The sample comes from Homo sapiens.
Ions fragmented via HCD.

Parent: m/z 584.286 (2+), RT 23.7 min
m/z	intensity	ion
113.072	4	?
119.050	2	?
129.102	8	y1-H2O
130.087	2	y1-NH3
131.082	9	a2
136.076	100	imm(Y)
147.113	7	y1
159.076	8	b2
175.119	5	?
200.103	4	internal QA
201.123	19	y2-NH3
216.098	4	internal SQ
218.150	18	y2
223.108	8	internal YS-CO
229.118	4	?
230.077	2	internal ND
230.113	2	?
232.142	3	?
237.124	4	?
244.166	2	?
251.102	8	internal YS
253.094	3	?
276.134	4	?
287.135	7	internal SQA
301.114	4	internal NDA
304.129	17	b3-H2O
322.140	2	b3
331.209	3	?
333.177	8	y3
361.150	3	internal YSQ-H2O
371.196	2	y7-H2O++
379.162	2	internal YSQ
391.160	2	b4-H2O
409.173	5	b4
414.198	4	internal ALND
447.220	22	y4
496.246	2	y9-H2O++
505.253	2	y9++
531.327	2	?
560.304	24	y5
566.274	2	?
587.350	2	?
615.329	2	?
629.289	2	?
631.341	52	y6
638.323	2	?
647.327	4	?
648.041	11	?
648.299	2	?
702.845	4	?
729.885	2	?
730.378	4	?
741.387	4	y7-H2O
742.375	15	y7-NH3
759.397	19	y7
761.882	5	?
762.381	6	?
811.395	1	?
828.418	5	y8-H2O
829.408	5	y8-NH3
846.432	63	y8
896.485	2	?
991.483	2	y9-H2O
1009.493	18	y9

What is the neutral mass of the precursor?
The neutral mass is 1166.557 Da, from (m/z − 1.00728) × 2.

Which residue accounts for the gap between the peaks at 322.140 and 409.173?
Observed difference: 87.033. Matching residue: serine (S). Residue mass: 87.032.

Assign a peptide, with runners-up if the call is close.
* GTYSQALNDAK - 0.99

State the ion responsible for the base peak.
m/z 136.076 corresponds to imm(Y), i.e. the immonium ion of tyrosine.

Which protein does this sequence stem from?
FAS-associated factor 2 (FAF2, Q96CS3), residues 157 to 167.

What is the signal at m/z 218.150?
At m/z 218.150: y2, corresponding to the last 2 residues (AK), charge 1+.

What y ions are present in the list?
y1, y2, y3, y4, y5, y6, y7, y8 and y9.